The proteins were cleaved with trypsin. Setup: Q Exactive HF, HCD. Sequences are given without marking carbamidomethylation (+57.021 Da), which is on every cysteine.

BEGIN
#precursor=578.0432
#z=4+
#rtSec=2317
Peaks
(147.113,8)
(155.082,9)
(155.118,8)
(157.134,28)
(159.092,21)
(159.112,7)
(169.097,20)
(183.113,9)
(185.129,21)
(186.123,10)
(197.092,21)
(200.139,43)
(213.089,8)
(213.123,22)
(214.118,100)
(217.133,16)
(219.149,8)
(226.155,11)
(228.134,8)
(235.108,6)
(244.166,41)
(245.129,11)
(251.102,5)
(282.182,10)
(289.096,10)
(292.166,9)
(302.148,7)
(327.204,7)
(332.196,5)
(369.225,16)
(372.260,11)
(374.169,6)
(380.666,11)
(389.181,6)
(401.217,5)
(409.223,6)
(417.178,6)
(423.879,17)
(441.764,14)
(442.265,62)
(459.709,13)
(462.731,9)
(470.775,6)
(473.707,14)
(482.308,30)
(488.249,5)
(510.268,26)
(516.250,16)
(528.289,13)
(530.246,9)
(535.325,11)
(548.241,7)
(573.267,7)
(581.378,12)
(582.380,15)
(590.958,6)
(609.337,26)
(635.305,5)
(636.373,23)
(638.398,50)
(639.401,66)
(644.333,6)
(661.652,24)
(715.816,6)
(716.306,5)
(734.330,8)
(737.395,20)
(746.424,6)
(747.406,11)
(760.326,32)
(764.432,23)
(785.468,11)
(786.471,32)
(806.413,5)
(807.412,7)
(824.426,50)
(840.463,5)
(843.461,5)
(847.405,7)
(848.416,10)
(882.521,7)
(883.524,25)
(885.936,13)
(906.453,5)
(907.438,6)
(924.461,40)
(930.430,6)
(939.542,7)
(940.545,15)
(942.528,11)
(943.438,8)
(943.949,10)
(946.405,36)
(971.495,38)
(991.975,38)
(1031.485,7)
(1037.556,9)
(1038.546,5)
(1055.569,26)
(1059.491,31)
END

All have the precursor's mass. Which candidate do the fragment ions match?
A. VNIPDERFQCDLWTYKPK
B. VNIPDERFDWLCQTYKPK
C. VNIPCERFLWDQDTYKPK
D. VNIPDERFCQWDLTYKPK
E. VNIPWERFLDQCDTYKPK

The answer is B. Per candidate, the matched b and y ions number 14 for A, 16 for B, 10 for C, 14 for D and 10 for E.

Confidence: 99%
Matched peaks: b2 = 214.12, b7 = 824.43, y2 = 244.17, y7 = 924.46, y15++ = 991.98, b8 = 971.50, internal PDERFD = 760.33, y8-H2O++ = 510.27, y15+++ = 661.65, y6 = 764.43, y5 = 636.37, W immonium = 159.09, b2-NH3 = 197.09, y13++ = 885.94, y6-NH3 = 747.41, y4 = 535.33, y2-H2O = 226.16, y3 = 372.26, a2 = 186.12, y7++ = 462.73, y1 = 147.11, b3 = 327.20, y6-H2O = 746.42, y13+++ = 590.96, y7-NH3 = 907.44, y7-H2O = 906.45, b7-H2O = 806.41
Apparently also in the isolation window: ALFSQVTSRF (2+), giving b2 = 185.13, b3 = 332.20, y3 = 409.22, y5 = 609.34, y6 = 737.40